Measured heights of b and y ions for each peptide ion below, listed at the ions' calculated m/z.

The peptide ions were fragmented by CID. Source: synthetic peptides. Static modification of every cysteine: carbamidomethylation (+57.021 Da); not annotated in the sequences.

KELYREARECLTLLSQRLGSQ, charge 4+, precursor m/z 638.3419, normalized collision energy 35
(186.118 1) "b3^2"
(234.108 4) "y2"
(258.145 1) "b2"
(280.661 1) "y5^2"
(291.130 3) "y3"
(297.496 1) "b7^3"
(344.690 2) "y6^2"
(349.530 1) "b8^3"
(388.206 9) "y7^2"
(392.544 1) "b9^3"
(404.214 6) "y4"
(410.222 1) "b6^2"
(483.582 2) "b11^3"
(501.291 2) "y9^2"
(534.292 1) "b4"
(551.814 1) "y10^2"
(554.298 1) "y14^3"
(560.315 13) "y5"
(577.977 2) "y15^3"
(588.312 1) "b9^2"
(608.356 2) "y11^2"
(620.991 5) "y16^3"
(621.665 10) "b15^3"
(664.351 5) "b16^3"
(668.327 1) "b10^2"
(688.372 19) "y12^2"
(688.374 19) "y6"
(690.393 2) "b5"
(724.869 2) "b11^2"
(727.380 3) "y18^3"
(765.074 8) "y19^3"
(775.393 77) "b12^2"
(775.406 77) "y7"
(819.436 3) "b6"
(830.944 1) "y14^2"
(831.935 100) "b13^2"
(866.462 2) "y15^2"
(888.477 49) "b14^2"
(888.490 49) "y8"
(890.473 3) "b7"
(931.993 2) "b15^2"
(996.023 1) "b16^2"
(1001.574 2) "y9"
(1046.574 1) "b8"
(1090.566 1) "y18^2"
(1102.621 1) "y10"
(1130.615 1) "b18^2"
(1175.617 1) "b9"
(1211.629 1) "y20^2"
(1215.706 1) "y11"
(1335.647 1) "b10"
(1375.736 1) "y12"
(1448.731 1) "b11"
(1504.779 1) "y13"

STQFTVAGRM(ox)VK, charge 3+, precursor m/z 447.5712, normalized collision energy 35
(147.113 2) "y1"
(189.087 10) "b2"
(197.112 1) "y3^2"
(246.181 1) "y2"
(275.163 1) "y4^2"
(303.673 1) "y5^2"
(317.146 2) "b3"
(339.192 3) "y6^2"
(388.726 4) "y7^2"
(393.217 1) "y3"
(439.250 12) "y8^2"
(464.214 1) "b4"
(512.784 39) "y9^2"
(548.266 2) "b10^2"
(549.318 1) "y4"
(576.813 100) "y10^2"
(597.800 4) "b11^2"
(627.337 5) "y11^2"
(664.330 1) "b6"
(677.376 1) "y6"
(735.367 1) "b7"
(776.445 1) "y7"
(792.389 1) "b8"
(877.492 1) "y8"

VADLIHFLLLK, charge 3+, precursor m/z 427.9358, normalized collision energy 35
(147.113 1) "y1"
(171.113 8) "b2"
(187.144 1) "y3^2"
(260.197 1) "y2"
(286.140 2) "b3"
(317.220 1) "y5^2"
(325.187 3) "b6^2"
(373.281 2) "y3"
(385.750 4) "y6^2"
(398.721 1) "b7^2"
(399.224 3) "b4"
(442.292 5) "y7^2"
(455.263 1) "b8^2"
(486.365 2) "y4"
(498.834 8) "y8^2"
(511.805 1) "b9^2"
(512.308 1) "b5"
(568.347 1) "b10^2"
(591.866 100) "y10^2"
(633.433 5) "y5"
(649.367 1) "b6"
(770.492 3) "y6"
(796.435 1) "b7"
(883.576 1) "y7"
(909.519 1) "b8"
(1022.603 1) "b9"

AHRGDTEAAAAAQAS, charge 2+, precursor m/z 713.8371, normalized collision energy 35
(209.103 1) "b2"
(305.146 2) "y3"
(365.204 1) "b3"
(376.183 2) "y4"
(384.175 1) "b7^2"
(419.694 1) "b8^2"
(422.226 1) "b4"
(447.220 2) "y5"
(455.212 4) "b9^2"
(490.731 15) "b10^2"
(518.257 2) "y6"
(526.249 29) "b11^2"
(537.253 2) "b5"
(561.768 29) "b12^2"
(589.294 2) "y7"
(609.789 1) "y13^2"
(625.797 56) "b13^2"
(638.300 1) "b6"
(660.331 2) "y8"
(661.316 100) "b14^2"
(678.319 1) "y14^2"
(767.343 4) "b7"
(789.374 1) "y9"
(838.380 6) "b8"
(890.421 1) "y10"
(909.417 13) "b9"
(980.454 17) "b10"
(1005.448 1) "y11"
(1051.492 17) "b11"
(1062.470 1) "y12"
(1122.529 15) "b12"
(1218.571 2) "y13"
(1250.587 1) "b13"
(1321.624 1) "b14"

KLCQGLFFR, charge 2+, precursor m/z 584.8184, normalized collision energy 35
(175.119 3) "y1"
(242.186 5) "b2"
(291.674 1) "y4^2"
(294.152 1) "b5^2"
(322.187 9) "y2"
(350.694 1) "b6^2"
(384.214 2) "y6^2"
(402.217 5) "b3"
(464.229 9) "y7^2"
(469.256 17) "y3"
(520.771 6) "y8^2"
(530.276 7) "b4"
(582.340 1) "y4"
(587.297 1) "b5"
(639.361 35) "y5"
(700.381 8) "b6"
(767.420 35) "y6"
(847.449 9) "b7"
(927.451 100) "y7"
(994.518 10) "b8"
(1040.535 71) "y8"

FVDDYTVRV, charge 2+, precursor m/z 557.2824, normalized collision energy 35
(247.144 25) "b2"
(274.187 10) "y2"
(319.187 1) "y5^2"
(362.171 8) "b3"
(373.256 9) "y3"
(376.701 1) "y6^2"
(434.214 1) "y7^2"
(474.303 19) "y4"
(477.198 11) "b4"
(483.748 1) "y8^2"
(498.743 50) "b8^2"
(637.367 14) "y5"
(640.261 8) "b5"
(741.309 3) "b6"
(752.394 11) "y6"
(840.377 3) "b7"
(867.421 100) "y7"
(966.489 3) "y8"
(996.479 2) "b8"